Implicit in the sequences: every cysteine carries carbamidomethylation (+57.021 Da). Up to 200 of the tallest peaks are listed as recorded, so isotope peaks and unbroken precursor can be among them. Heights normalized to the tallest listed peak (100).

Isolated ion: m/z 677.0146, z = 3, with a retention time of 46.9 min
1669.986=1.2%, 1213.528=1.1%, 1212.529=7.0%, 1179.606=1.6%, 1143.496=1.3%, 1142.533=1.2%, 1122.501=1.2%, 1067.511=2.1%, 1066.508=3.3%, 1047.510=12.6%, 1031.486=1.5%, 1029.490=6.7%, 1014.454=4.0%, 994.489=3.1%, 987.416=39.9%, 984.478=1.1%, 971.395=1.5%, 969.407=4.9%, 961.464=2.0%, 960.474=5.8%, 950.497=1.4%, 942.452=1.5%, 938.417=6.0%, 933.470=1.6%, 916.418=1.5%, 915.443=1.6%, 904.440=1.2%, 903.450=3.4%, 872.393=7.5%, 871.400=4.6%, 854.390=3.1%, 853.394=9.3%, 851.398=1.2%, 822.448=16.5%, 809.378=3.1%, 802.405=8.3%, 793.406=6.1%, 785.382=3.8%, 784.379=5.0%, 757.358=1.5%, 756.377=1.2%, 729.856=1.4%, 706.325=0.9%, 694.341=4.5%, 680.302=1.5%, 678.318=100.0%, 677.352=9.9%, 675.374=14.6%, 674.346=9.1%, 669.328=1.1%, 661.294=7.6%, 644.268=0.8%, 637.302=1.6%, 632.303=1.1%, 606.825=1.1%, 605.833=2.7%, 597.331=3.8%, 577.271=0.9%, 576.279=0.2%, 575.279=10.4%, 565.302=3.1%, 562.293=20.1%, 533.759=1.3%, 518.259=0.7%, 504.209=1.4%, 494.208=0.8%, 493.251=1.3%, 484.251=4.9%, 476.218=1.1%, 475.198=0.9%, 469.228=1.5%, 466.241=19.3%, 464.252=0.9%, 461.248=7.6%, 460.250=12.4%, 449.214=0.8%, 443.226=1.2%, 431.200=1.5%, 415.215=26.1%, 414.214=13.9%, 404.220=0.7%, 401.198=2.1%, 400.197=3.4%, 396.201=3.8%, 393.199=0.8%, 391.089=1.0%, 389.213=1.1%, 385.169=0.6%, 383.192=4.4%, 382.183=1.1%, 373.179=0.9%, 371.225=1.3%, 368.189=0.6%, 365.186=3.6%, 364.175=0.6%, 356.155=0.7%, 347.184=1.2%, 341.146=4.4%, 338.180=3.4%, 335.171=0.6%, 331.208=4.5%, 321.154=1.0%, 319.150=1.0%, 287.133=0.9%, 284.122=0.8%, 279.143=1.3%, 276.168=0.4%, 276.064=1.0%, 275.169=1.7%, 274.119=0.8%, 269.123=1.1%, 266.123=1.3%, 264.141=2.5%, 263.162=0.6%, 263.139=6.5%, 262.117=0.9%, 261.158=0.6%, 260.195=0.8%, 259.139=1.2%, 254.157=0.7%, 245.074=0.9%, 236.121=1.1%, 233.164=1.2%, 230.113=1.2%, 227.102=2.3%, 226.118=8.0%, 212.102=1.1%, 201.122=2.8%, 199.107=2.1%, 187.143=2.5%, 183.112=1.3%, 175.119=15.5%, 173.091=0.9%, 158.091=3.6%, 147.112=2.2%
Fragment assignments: 158.091 = y1-NH3, 175.119 = y1, 321.154 = y2-NH3, 338.180 = y2, 533.759 = y9²⁺, 565.302 = y5, 694.341 = b6, 802.405 = b15-NH3²⁺, 809.378 = y7, 938.417 = y8, 942.452 = y17-NH3²⁺, 1066.508 = y9, 1067.511 = y9 M+1, 1179.606 = y10
Candidate: KLSSDYGVLKEDEGVAYR - 0.85; or other - 0.15
PTMs: none; Matched intensity: 10%; Cleavages seen: 8 of 17; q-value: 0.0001; Order not shown by the fragments: K1-Y6, G7-V8, D12-E13, G14-A16

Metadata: In terms of species, the sample is from Ovis aries. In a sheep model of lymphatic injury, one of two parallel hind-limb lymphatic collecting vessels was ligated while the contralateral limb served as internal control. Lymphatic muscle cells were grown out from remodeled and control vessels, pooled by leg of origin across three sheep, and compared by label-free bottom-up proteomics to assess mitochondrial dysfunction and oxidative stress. Experimental condition: material: primary lymphatic muscle cells (cultured); medium: DMEM high glucose with 10% fetal bovine serum; pooling: cells pooled from three sheep by leg of origin. The enzyme used for digestion was trypsin. The mass spectrometer used for acquisition was Q Exactive.